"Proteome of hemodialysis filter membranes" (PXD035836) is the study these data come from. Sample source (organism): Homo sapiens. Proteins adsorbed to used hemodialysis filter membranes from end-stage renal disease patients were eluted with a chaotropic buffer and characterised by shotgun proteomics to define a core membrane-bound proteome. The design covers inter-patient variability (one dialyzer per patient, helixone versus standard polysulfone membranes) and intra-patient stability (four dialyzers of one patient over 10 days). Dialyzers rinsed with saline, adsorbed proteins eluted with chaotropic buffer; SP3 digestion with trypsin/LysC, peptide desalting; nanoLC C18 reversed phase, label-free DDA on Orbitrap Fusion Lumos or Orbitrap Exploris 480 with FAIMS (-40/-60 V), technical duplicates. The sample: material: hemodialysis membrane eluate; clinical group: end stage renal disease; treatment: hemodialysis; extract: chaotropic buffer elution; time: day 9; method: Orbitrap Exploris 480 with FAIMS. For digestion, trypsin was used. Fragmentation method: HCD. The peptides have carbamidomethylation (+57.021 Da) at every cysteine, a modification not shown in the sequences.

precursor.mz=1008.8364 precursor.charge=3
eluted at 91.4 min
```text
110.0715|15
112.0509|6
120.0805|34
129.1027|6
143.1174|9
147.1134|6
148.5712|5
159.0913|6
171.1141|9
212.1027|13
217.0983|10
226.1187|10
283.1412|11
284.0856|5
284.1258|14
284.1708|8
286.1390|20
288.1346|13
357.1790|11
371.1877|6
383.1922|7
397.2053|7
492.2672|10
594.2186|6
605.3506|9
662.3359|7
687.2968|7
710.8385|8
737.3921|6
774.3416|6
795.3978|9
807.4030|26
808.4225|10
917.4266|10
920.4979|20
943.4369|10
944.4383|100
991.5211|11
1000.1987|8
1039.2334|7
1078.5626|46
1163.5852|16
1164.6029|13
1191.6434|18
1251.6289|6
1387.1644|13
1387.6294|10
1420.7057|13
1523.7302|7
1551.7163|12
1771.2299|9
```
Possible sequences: {"VADALT[+27.9949]NAVAHVDDMPNALSALSDLHAHK": "75%", "another sequence or form": "25%"}
Measured neutral mass: 3023.487 Da
Peak labels: 1078.5626 is y10+; 807.4030 is y7+; 286.1390 is b3+; 920.4979 is y8+; 1191.6434 is y11+; 110.0715 is imm(H); 1551.7163 is b15+; 357.1790 is b4+; 283.1412 is internal-PNA; 991.5211 is y9+; 492.2672 is y4+; 917.4266 is b18++; 605.3506 is y5+; 143.1174 is a2+; 171.1141 is b2+; 284.1708 is y2+; 710.8385 is b14++; 737.3921 is y14++; 147.1134 is y1+; 129.1027 is y1-H2O+